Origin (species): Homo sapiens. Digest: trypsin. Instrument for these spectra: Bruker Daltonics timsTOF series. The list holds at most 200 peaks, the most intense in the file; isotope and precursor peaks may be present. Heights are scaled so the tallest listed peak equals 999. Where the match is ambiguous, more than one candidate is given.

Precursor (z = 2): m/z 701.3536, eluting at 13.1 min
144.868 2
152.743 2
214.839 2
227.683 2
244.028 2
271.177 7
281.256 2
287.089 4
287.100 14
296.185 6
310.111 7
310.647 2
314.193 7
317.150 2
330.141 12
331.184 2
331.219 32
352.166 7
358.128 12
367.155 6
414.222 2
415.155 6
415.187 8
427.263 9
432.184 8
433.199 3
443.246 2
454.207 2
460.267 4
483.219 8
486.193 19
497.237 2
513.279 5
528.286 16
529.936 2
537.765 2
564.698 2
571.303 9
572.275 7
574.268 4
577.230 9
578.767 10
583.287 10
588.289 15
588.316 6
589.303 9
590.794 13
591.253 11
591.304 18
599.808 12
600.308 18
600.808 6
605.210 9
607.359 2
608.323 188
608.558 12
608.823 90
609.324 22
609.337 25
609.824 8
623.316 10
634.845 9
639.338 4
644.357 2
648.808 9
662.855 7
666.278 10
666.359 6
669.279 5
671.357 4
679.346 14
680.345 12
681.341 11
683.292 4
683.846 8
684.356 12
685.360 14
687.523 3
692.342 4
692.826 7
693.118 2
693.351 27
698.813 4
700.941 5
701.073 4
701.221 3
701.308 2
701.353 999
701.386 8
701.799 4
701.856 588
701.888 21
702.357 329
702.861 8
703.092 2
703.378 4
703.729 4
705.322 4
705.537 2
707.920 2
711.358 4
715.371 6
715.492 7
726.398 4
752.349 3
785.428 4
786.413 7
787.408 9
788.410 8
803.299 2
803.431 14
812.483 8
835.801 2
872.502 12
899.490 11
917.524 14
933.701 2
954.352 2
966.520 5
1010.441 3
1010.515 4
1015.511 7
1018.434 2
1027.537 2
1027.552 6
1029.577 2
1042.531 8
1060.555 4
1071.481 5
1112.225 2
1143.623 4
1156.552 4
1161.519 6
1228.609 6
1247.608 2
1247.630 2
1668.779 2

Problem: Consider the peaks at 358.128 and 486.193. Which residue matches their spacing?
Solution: They sit 128.065 apart, and that matches glutamine (Q) (residue mass 128.059).

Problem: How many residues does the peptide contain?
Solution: Length: 12 residues.

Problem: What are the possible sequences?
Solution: ADGNQLTLEERR 99%

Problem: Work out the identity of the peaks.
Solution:
m/z 287.100: internal-DGN
m/z 314.193: y2-NH3
m/z 330.141: a4
m/z 331.219: y2
m/z 358.128: b4
m/z 415.155: internal-DGNQ
m/z 460.267: y3
m/z 486.193: b5
m/z 572.275: y4-NH3
m/z 589.303: y4
m/z 599.808: y10-NH3 2+
m/z 608.323: y10 2+
m/z 608.823: y10 2+ 13C
m/z 609.324: y10 2+ 13C2
m/z 609.824: y10 2+ 13C3
m/z 683.292: b7-NH3
m/z 685.360: y5-NH3
m/z 692.342: parent-H2O 2+
m/z 701.353: parent 2+
m/z 701.856: parent 2+ 13C
m/z 702.357: parent 2+ 13C2
m/z 702.861: parent 2+ 13C3
m/z 785.428: y6-H2O
m/z 786.413: y6-NH3
m/z 803.431: y6
m/z 899.490: y7-NH3
m/z 1027.552: y8-NH3
m/z 1071.481: b10

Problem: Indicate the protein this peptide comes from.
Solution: CD109 antigen (CD109, Q6YHK3), residues 375 to 386.